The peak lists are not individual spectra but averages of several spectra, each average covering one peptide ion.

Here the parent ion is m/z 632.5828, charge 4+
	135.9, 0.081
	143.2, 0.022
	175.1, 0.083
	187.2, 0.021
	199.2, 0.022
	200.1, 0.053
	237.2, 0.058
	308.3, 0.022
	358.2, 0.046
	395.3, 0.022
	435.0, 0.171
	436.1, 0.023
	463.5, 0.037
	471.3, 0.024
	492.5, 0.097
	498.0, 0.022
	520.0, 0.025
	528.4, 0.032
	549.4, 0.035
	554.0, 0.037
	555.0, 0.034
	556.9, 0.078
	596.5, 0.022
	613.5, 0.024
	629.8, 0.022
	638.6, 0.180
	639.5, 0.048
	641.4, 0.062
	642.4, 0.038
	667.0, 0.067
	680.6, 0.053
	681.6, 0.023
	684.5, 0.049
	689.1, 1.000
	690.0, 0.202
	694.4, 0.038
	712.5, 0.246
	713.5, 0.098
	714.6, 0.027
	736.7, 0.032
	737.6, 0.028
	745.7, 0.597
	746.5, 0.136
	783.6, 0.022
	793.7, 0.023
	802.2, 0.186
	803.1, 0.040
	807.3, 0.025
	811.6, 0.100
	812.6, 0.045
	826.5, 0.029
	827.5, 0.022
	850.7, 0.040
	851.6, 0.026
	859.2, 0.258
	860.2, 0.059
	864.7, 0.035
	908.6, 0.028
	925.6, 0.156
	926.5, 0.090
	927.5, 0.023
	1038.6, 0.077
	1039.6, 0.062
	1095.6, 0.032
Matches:
- YGHLGLAVNLITYEDRFNLYR | 98%
Elemental formula: C117H175N31O32; Calculated mass: 2526.3019 Da; Explained intensity: 66%; Residues the ladder does not order: Y1-H3, A7-V8, Y13-E14, R16-Y20
Ion assignments:
	135.9, 0.081 <?>
	143.2, 0.022 <?>
	175.1, 0.083 <y1>
	187.2, 0.021 <?>
	199.2, 0.022 <?>
	200.1, 0.053 <?>
	237.2, 0.058 <?>
	308.3, 0.022 <?>
	358.2, 0.046 <b3>
	395.3, 0.022 <?>
	435.0, 0.171 <y6^2>
	436.1, 0.023 <?>
	463.5, 0.037 <?>
	471.3, 0.024 <b4>
	492.5, 0.097 <y7^2>
	498.0, 0.022 <?>
	520.0, 0.025 <b10^2>
	528.4, 0.032 <b5>
	549.4, 0.035 <?>
	554.0, 0.037 <?>
	555.0, 0.034 <?>
	556.9, 0.078 <?>
	596.5, 0.022 <?>
	613.5, 0.024 <?>
	629.8, 0.022 <?>
	638.6, 0.180 <y9^2>
	639.5, 0.048 <?>
	641.4, 0.062 <b6>
	642.4, 0.038 <?>
	667.0, 0.067 <?>
	680.6, 0.053 <?>
	681.6, 0.023 <?>
	684.5, 0.049 <a7>
	689.1, 1.000 <y10^2>
	690.0, 0.202 <?>
	694.4, 0.038 <?>
	712.5, 0.246 <y5 or b7>
	713.5, 0.098 <?>
	714.6, 0.027 <?>
	736.7, 0.032 <?>
	737.6, 0.028 <?>
	745.7, 0.597 <y11^2>
	746.5, 0.136 <?>
	783.6, 0.022 <?>
	793.7, 0.023 <?>
	802.2, 0.186 <y12^2>
	803.1, 0.040 <?>
	807.3, 0.025 <?>
	811.6, 0.100 <b8>
	812.6, 0.045 <b8 M+1>
	826.5, 0.029 <?>
	827.5, 0.022 <?>
	850.7, 0.040 <?>
	851.6, 0.026 <?>
	859.2, 0.258 <y13^2>
	860.2, 0.059 <?>
	864.7, 0.035 <?>
	908.6, 0.028 <?>
	925.6, 0.156 <b9>
	926.5, 0.090 <b9 M+1>
	927.5, 0.023 <?>
	1038.6, 0.077 <b10>
	1039.6, 0.062 <b10 M+1>
	1095.6, 0.032 <?>

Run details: In terms of species, the sample is from Zea mays. These are HCD spectra. Expect fragment mass errors of up to 0.5 m/z.